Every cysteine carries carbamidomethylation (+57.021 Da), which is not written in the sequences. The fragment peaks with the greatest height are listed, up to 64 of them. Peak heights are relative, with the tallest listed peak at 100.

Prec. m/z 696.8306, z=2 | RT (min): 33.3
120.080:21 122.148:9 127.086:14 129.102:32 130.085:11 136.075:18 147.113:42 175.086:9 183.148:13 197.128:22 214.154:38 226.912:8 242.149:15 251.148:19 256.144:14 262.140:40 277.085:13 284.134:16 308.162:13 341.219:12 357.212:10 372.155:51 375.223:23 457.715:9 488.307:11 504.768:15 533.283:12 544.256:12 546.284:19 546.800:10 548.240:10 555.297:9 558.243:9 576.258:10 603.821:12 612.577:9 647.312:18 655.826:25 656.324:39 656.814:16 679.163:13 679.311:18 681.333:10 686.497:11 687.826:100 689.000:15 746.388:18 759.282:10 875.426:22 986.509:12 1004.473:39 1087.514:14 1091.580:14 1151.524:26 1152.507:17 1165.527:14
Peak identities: 147.113 y1 +K; 262.140 y2 +D; 375.223 y3 +L; 488.307 y4 +L; 746.388 y6 +EE; 875.426 y7 +E; 1004.473 y8 +E; 1151.524 y9 +M(ox); 576.258 y9++; 242.149 b2 +QL; 129.102 y1-H2O; 130.085 y1-NH3; 357.212 y3-H2O; 1087.514 y9-CH4SO; 544.256 y9-CH4SO++; 372.155 b3-NH3; 759.282 b6-NH3; 214.154 a2; 687.826 precursor-H2O++; 277.085 int(M(ox)E)
ID: QLM(ox)EEEELLDK (almost certain)
Chemical formula: C58H97N13O24S
Calculated mass: 1391.6490 Da
Mass error: -1.7 ppm
Intensity explained: 51%
Bond coverage: 8 of 10
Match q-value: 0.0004
Protein: RNA helicase (sacy-1, Q9N5K1)
Position in protein: 117-127
Protein's organism: Caenorhabditis elegans
Observed mass: 1391.647 Da

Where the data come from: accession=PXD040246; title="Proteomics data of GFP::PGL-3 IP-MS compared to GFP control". The sample under study is from Caenorhabditis elegans. The sample: material: embryos; treatment: heat stress (26 °C); extract: GFP-Trap immunoprecipitation. The peptides come from proteins digested with trypsin. Run on Orbitrap Exploris 480, fragmented with HCD.